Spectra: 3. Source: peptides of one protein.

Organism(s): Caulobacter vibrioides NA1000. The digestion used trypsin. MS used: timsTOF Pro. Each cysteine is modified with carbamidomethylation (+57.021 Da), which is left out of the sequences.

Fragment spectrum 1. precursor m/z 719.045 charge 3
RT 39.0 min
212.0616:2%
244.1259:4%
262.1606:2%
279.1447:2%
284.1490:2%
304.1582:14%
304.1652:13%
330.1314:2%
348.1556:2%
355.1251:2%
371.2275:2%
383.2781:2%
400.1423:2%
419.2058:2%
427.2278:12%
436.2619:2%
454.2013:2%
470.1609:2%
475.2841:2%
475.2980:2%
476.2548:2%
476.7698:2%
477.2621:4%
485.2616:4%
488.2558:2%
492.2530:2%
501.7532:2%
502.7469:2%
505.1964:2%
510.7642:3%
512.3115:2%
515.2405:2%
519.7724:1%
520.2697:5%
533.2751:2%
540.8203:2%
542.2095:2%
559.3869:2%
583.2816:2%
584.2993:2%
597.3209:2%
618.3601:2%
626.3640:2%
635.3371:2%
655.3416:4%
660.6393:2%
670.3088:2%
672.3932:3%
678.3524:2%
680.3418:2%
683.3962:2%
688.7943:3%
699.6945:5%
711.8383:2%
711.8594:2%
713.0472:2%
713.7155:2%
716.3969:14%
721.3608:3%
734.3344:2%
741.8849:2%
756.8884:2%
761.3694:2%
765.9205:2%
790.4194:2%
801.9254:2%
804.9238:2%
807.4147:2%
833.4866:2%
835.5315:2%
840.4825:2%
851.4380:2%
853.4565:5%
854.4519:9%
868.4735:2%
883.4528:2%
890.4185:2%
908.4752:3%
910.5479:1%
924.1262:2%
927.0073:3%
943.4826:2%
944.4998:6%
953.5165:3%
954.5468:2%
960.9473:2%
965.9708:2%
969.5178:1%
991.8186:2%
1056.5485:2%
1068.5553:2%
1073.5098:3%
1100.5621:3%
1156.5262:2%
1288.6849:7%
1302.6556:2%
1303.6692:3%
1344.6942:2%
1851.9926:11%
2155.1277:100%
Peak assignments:
  2155.1277 prec
  304.1582 y2
  716.3969 y6
  427.2278 y7^2
  1851.9926 b17
  853.4565 y7
  520.2697 b10-17^2
  485.2616 b9^2
  756.8884 y14-17^2
  476.2548 b9-18^2
  683.3962 b6
  851.4380 b8-17
  711.8594 b13-17^2
  943.4826 y17^2
  512.3115 b4
  626.3640 b5
  476.7698 y8^2
  1056.5485 b10
  383.2781 b3
  515.2405 y4-17
  713.0472 prec-18^3
  868.4735 b8
  635.3371 y11-18^2
  1302.6556 b12
  519.7724 b10-18^2
  969.5178 b9
Proposed peptides: {"RLLENGANTSFVHALLDER": "99%"}

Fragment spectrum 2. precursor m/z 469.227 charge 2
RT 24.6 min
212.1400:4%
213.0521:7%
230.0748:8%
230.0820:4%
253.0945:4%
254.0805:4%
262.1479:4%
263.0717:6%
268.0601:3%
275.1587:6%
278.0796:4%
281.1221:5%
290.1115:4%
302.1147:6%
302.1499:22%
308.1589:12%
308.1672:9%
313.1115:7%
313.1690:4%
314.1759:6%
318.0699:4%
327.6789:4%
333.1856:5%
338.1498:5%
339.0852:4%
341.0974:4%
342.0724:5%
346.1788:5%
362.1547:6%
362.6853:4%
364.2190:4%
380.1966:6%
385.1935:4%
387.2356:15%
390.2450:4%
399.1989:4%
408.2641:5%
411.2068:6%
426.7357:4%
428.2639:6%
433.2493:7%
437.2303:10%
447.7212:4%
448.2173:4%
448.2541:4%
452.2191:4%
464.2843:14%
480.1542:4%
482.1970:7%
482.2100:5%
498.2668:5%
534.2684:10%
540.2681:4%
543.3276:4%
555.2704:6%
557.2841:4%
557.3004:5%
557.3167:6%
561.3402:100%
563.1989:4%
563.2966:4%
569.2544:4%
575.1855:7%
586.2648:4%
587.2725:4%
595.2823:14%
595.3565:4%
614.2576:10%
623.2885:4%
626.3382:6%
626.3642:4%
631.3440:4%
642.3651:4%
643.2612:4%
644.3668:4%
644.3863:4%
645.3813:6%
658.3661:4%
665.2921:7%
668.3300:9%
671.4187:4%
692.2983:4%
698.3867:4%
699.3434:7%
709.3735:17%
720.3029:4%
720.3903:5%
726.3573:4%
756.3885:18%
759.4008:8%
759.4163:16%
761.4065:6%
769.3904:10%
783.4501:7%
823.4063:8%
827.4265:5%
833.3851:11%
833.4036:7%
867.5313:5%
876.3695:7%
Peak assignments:
  561.3402 y5
  302.1499 PGF internal
  464.2843 y4
  437.2303 prec-64^2
  614.2576 b6-64
  759.4008 y7-64
  823.4063 y7
  230.0748 b2
  313.1115 b3-64
  213.0521 b2-17
  302.1147 M(+15.99)PG internal
  346.1788 y6-17^2
  390.2450 y3-17
Proposed peptides: {"NDM(+15.99)PGFIK": "98%"}

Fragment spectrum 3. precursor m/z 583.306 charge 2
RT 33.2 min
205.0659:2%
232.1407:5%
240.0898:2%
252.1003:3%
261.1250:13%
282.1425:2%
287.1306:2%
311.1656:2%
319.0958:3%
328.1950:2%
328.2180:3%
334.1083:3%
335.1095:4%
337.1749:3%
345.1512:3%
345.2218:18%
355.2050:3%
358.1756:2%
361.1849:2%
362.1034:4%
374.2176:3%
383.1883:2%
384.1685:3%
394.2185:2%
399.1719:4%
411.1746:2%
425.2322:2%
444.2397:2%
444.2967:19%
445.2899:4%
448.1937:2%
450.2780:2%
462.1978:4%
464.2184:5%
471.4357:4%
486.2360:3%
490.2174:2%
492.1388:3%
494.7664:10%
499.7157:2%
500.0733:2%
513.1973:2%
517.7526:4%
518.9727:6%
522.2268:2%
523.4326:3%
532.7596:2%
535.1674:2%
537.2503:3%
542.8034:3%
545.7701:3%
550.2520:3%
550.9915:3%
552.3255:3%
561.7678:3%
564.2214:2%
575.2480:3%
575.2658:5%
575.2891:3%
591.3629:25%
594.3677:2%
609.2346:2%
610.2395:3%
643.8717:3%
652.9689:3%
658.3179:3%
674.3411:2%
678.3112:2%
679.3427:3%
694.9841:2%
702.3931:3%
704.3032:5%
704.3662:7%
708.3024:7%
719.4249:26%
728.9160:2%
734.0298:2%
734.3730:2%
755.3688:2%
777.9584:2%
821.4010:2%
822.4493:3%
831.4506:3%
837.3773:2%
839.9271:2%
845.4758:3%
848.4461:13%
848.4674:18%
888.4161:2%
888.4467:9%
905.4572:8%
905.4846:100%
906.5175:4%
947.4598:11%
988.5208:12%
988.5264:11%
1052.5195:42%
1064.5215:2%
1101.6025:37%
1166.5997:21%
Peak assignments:
  905.4846 y8
  1052.5195 y9
  719.4249 y6
  591.3629 y5
  444.2967 y4
  848.4674 y7
  345.2218 y3
  261.1250 b2
  988.5208 y9-64
  888.4467 y8-17
  232.1407 y2
  704.3032 b6-18
  517.7526 y9-18^2
  462.1978 GEQF internal
  575.2480 b5
  702.3931 y6-17
  831.4506 y7-17
  334.1083 M(+15.99)GE internal
  658.3179 b6-64
  821.4010 b7
  328.1950 y3-17
  205.0659 M(+15.99)G internal
  444.2397 y8-18^2
Proposed peptides: {"IM(+15.99)GEQFVLGR": "99%"}

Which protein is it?
Bifunctional protein PutA (putA, A0A0H3C5Q1).

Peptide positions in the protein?
NDMPGFIK (137-144), IMGEQFVLGR (165-174), RLLENGANTSFVHALLDER (458-476).

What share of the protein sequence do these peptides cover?
A total of 37 of 1029 residues (4%).